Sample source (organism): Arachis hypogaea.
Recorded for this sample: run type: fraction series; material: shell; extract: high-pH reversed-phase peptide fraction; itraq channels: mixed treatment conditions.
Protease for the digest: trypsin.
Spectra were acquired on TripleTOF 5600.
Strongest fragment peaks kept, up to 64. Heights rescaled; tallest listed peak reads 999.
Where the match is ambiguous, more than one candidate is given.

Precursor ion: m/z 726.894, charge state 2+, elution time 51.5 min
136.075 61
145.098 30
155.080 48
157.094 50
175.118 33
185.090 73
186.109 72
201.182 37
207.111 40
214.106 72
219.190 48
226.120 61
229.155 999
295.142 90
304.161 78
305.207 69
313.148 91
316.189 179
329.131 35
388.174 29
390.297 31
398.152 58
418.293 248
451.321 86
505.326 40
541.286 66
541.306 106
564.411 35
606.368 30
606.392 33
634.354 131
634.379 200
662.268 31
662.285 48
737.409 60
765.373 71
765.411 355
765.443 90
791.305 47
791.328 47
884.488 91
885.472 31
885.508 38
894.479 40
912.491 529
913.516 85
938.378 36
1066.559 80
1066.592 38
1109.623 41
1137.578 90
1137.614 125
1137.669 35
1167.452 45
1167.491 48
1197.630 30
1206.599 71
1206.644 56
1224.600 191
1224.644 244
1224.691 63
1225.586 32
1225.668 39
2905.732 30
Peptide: (itraq8)-ISEMFPGASPL (99%)
Molecular formula: C59[13C]7H105N14[15N]O19S | Calculated mass: 1451.7637 Da | Backbone bonds with an ion: 8 of 10 | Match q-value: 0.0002 | Source protein: Protein TIC 40, chloroplastic (Ahy_B01g051547, A0A445AM53) | Protein positions: 422-432 | Taxon: Arachis hypogaea | Residues the ladder does not order: P6-G7, P10-L11
Ions assigned: 226.120 = internal-PGA, 229.155 = y2, 316.189 = y3, 390.297 = a1, 418.293 = b1, 505.326 = b2, 541.306 = y6, 606.368 = a3, 634.379 = b3, 765.411 = b4, 884.488 = a5, 894.479 = b5-H2O, 912.491 = b5, 1066.559 = b7, 1137.578 = b8, 1206.599 = b9-H2O, 1224.644 = b9